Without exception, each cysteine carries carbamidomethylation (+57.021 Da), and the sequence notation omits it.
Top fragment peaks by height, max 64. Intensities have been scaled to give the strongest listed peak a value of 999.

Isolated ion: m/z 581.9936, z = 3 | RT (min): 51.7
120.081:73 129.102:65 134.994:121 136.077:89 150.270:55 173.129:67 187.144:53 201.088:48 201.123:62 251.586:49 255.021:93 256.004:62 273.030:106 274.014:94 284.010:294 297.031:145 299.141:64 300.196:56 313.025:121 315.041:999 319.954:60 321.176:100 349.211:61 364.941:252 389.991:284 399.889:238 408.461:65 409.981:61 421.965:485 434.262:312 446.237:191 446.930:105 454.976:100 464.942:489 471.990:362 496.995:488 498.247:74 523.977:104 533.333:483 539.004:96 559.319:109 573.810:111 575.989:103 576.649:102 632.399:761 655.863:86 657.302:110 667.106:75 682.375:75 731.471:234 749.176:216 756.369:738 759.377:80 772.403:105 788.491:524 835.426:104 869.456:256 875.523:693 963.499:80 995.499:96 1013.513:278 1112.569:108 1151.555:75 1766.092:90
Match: VYHAGEVLSGVVVISSK (0.99)
PTMs: none
Mass error: +1.3 ppm
Backbone bonds with an ion: 9 of 16
Organism: Homo sapiens
Measured neutral mass: 1742.959 Da
Peak assignments: {"y_1-H2O": 129.10, "immonium Y": 136.08, "internal LS-CO": 173.13, "internal LS": 201.12, "y_3": 321.18, "y_4": 434.26, "b_10-H2O++": 498.25, "y_5": 533.33, "prec-H2O+++": 575.99, "y_6": 632.40, "b_13++": 655.86, "b_6": 657.30, "y_7": 731.47, "b_7": 756.37, "y_8": 788.49, "b_8": 869.46, "y_9": 875.52, "b_10-H2O": 995.50, "b_10": 1013.51, "b_11": 1112.57}

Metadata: Organism: Homo sapiens. Protein cleavage by trypsin. Fragmentation type: HCD.